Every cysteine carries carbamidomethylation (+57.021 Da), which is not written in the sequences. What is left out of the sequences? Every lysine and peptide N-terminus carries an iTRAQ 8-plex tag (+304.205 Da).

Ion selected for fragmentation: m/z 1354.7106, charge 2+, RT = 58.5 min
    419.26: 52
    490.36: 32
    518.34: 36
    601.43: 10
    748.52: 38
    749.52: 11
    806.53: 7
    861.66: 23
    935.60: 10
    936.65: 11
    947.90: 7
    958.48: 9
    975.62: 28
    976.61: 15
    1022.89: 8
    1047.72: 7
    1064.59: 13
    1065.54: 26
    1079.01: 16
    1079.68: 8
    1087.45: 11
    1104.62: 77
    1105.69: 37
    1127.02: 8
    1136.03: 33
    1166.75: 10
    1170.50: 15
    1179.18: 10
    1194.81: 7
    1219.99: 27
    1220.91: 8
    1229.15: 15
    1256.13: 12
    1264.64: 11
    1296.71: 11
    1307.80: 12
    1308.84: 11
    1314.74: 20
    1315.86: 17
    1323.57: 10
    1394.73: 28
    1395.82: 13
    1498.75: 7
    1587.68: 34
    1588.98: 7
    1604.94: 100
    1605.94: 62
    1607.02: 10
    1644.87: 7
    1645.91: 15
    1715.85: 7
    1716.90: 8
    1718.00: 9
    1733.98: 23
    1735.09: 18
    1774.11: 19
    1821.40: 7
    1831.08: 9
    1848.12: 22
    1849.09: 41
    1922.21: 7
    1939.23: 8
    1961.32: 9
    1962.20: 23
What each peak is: 935.60: y8; 1064.59: y9 +E; 1307.80: y11 +NE; 1394.73: y12 +S; 1604.94: y14 +PL; 1733.98: y15 +E; 1848.12: y16 +N; 1961.32: y17 +L; 419.26: b1 +N; 518.34: b2 +V; 748.52: b4 +TE; 861.66: b5 +L; 975.62: b6 +N; 1104.62: b7 +E; 1314.74: b9 +PL; 1644.87: b12 +SNE; 1774.11: b13 +E; 1022.89: b15++ +RN; 1136.03: b17++ +LL; 1179.18: b18++ +S; 1047.72: y9-NH3; 1715.85: y15-H2O; 601.43: b3-H2O; 958.48: b6-NH3; 1296.71: b9-H2O; 1498.75: b11-NH3; 490.36: a2; 1087.45: b7-NH3 or y19-H2O++; 749.52: b4 isotope; 976.61: b6 isotope; 1105.69: b7 isotope; 1308.84: y11 isotope; 1315.86: b9 isotope; 1395.82: y12 isotope; 1605.94: y14 isotope; 1716.90: y15-H2O isotope; 1735.09: y15 isotope
Top hit: NVTELNEPLSNEERNLLSVAY, probability 99%
Modified residues: only the fixed ones
Calculated monoisotopic mass: 2707.3971 Da
Matched intensity: 70%
Cleavages seen: 13 of 20
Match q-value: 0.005
From protein: 14-3-3 protein gamma (Ywhag, P61983)
Termini: one end was not made by the enzyme

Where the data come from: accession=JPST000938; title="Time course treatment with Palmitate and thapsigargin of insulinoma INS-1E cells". The sample material stems from Rattus rattus. The protease here was trypsin. MS instrument: LTQ Orbitrap Velos | fragmentation: CID. Expect fragment mass errors of up to 0.5 m/z.